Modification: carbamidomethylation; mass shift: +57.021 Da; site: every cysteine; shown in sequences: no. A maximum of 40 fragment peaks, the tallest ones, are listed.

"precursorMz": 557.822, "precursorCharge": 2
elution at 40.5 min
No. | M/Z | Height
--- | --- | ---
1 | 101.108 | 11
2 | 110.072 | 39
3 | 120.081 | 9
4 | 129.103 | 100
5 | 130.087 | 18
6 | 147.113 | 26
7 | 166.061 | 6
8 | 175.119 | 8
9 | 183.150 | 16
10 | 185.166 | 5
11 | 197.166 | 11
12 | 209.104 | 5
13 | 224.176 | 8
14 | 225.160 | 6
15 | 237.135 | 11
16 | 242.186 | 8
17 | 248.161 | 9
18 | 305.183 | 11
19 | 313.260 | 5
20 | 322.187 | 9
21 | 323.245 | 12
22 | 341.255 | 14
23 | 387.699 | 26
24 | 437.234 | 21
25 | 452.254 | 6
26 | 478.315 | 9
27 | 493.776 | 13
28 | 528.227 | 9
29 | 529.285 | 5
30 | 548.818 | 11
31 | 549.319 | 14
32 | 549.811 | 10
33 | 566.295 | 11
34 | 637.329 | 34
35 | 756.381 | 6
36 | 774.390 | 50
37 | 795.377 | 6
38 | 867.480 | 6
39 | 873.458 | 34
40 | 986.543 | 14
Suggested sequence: KLVHANFGTK
Assignment confidence: 0.99
Mods: none; Molecular formula: C51H83N15O13; Monoisotopic mass: 1113.6295 Da; Protein: Transferrin receptor protein 1 (TFRC, P02786); Organism: Homo sapiens; Residues the ladder does not order: none
Fragment annotation: 147.113 -> y1, 248.161 -> y2, 305.183 -> y3, 452.254 -> y4, 566.295 -> y5, 637.329 -> y6, 774.390 -> y7, 387.699 -> y7(2+), 873.458 -> y8, 437.234 -> y8(2+), 986.543 -> y9, 493.776 -> y9(2+), 242.186 -> b2, 341.255 -> b3, 478.315 -> b4, 867.480 -> b8, 129.103 -> y1-18, 130.087 -> y1-17, 756.381 -> y7-18, 224.176 -> b2-18, 225.160 -> b2-17, 323.245 -> b3-18, 101.108 -> a1, 313.260 -> a3, 548.818 -> precursor-18(2+), 209.104 -> internal-HA, 237.135 -> internal-VH, 110.072 -> immonium H, 120.081 -> immonium F, 549.319 -> precursor-18(2+) isotope

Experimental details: This one is from Homo sapiens. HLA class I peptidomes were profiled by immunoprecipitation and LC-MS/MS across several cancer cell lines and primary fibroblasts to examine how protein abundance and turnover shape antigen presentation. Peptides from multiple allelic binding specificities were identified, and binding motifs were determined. Conditions of this sample: material: cells; extract: HLA class I bound peptides (immunoprecipitation); fraction: SCX fraction 3. Precursors were fragmented using HCD.